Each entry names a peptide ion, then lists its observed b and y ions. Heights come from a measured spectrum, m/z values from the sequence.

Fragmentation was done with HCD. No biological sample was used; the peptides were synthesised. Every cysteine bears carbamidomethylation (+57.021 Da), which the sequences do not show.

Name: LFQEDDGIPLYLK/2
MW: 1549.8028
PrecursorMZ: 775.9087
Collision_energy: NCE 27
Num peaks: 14
147.113 11 y1
260.197 14 y2
261.160 25 b2
389.218 17 b3
423.260 13 y3
633.288 6 b5
633.397 100 y5
645.832 7 y11^2
803.503 16 y7
805.336 5 b7
918.529 15 y8
1033.556 28 y9
1162.599 40 y10
1290.658 25 y11

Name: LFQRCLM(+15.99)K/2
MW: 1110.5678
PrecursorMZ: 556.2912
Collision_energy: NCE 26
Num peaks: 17
147.113 62 y1
261.160 38 b2
294.148 56 y2
353.179 3 b5^2
389.218 8 b3
407.232 4 y3
409.721 22 b6^2
426.215 43 y6^2
483.238 41 b7^2
499.749 100 y7^2
545.319 18 b4
567.263 12 y4
705.350 29 b5
723.364 27 y5
818.434 84 b6
851.423 75 y6
965.470 76 b7

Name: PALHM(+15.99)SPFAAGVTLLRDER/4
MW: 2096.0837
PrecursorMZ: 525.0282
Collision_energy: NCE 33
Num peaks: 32
169.097 7 b2
175.119 16 y1
210.124 5 b4^2
282.181 2 b3
283.641 16 b5^2
304.162 87 y2
327.157 27 b6^2
375.684 16 b7^2
401.233 1 y6^2
419.188 2 y3
419.240 13 b4
449.218 11 b8^2
451.756 9 y7^2
482.268 13 y13^3
484.737 7 b9^2
501.291 8 y8^2
511.279 1 y14^3
520.255 2 b10^2
529.801 58 y9^2
565.320 74 y10^2
575.290 1 y4
600.838 100 y11^2
605.977 7 y16^3
643.672 2 y17^3
653.308 24 b6
667.351 6 y18^3
674.373 42 y12^2
688.374 2 y5
722.899 39 y13^2
766.415 12 y14^2
839.933 3 y15^2
968.466 3 b9

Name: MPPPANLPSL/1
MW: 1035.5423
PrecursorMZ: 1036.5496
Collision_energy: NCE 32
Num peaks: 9
229.101 13 b2
316.187 18 y3
326.153 38 b3
494.243 5 b5
608.286 13 b6
711.404 7 y7
721.370 45 b7
808.456 100 y8
905.509 48 y9

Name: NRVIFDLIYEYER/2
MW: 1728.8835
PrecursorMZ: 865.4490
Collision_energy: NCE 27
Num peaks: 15
175.119 29 y1
271.151 14 b2
467.225 29 y3
630.372 4 b5
745.399 100 b6
858.483 5 b7
971.567 13 b8
985.499 95 y7
1100.526 11 y8
1134.631 4 b9
1247.594 17 y9
1263.673 24 b10
1360.678 6 y10
1459.747 14 y11
1555.779 19 b12

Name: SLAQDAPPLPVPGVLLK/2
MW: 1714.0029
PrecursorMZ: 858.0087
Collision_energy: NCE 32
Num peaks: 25
147.113 3 y1
201.123 11 b2
260.197 2 y2
272.160 5 b3
373.281 3 y3
400.219 2 b4
411.776 1 y8^2
472.349 1 y4
515.246 5 b5
516.844 1 y10^2
529.371 1 y5
565.371 34 y11^2
586.283 5 b6
626.424 39 y6
658.403 1 y13^2
683.336 1 b7
725.492 1 y7
822.545 22 y8
893.473 1 b9
935.629 3 y9
1032.682 15 y10
1089.594 1 b11
1129.734 100 y11
1200.771 10 y12
1315.798 6 y13

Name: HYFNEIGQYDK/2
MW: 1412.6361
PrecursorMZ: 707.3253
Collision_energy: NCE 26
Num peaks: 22
147.113 13 y1
262.140 19 y2
301.130 100 b2
402.687 2 b6^2
425.203 18 y3
431.198 2 b7^2
448.198 11 b3
553.262 4 y4
562.241 5 b4
610.283 30 y5
638.796 5 y10^2
691.283 20 b5
723.367 16 y6
804.367 19 b6
852.410 9 y7
861.389 5 b7
966.453 23 y8
989.448 15 b8
1113.521 87 y9
1152.511 9 b9
1267.538 10 b10
1276.584 38 y10

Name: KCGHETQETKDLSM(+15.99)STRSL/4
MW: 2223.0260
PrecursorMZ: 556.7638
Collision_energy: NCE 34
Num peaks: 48
110.071 14 immonium H
132.102 10 y1
219.134 9 y2
242.110 25 b4^2
282.161 3 y5^2
289.133 5 b2
306.632 57 b5^2
346.154 2 b3
355.679 11 y6^2
357.155 47 b6^2
375.235 11 y3
399.195 10 y7^2
421.185 22 b7^2
438.863 14 b11^3
455.737 2 y8^2
476.283 30 y4
476.558 10 b12^3
483.213 64 b4
485.706 14 b8^2
505.568 4 b13^3
513.250 3 y9^2
538.266 3 y14^3
554.580 2 b14^3
563.315 100 y5
577.298 12 y10^2
600.277 6 b10^2
612.256 17 b5
626.967 7 y16^3
627.822 25 y11^2
645.974 3 y17^3
657.791 16 b11^2
669.307 3 b17^3
692.343 26 y12^2
699.318 25 y18^3
710.350 25 y6
713.304 8 b6
714.333 8 b12^2
756.372 13 y13^2
757.849 5 b13^2
797.382 26 y7
806.896 16 y14^2
841.362 2 b7
871.417 3 y15^2
910.466 7 y8
970.405 2 b8
1025.493 9 y9
1071.452 2 b9
1153.588 1 y10

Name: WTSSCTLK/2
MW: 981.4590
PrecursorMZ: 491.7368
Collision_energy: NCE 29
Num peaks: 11
147.113 22 y1
260.197 10 y2
261.141 2 y4^2
288.134 13 b2
348.173 1 y6^2
361.245 12 y3
462.198 2 b4
521.275 8 y4
608.307 25 y5
695.339 100 y6
796.387 77 y7

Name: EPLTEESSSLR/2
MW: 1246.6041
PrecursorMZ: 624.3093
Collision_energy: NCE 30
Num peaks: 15
175.119 15 y1
227.103 9 b2
288.203 5 y2
340.187 3 b3
375.235 11 y3
441.234 3 b4
454.720 15 y8^2
462.267 16 y4
511.262 5 y9^2
549.299 56 y5
559.788 22 y10^2
678.342 100 y6
807.384 76 y7
908.432 65 y8
1021.516 22 y9

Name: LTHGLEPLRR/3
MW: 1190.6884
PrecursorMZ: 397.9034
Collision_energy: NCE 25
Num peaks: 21
166.114 1 y2^2
175.119 8 y1
215.139 10 b2
222.656 1 y3^2
271.182 33 y4^2
331.220 1 y2
335.703 1 y5^2
352.198 5 b3
374.703 1 b7^2
409.219 2 b4
420.756 96 y7^2
444.304 1 y3
489.286 100 y8^2
509.296 1 b9^2
522.303 1 b5
539.809 40 y9^2
541.357 4 y4
651.346 3 b6
670.399 1 y5
783.484 1 y6
840.505 1 y7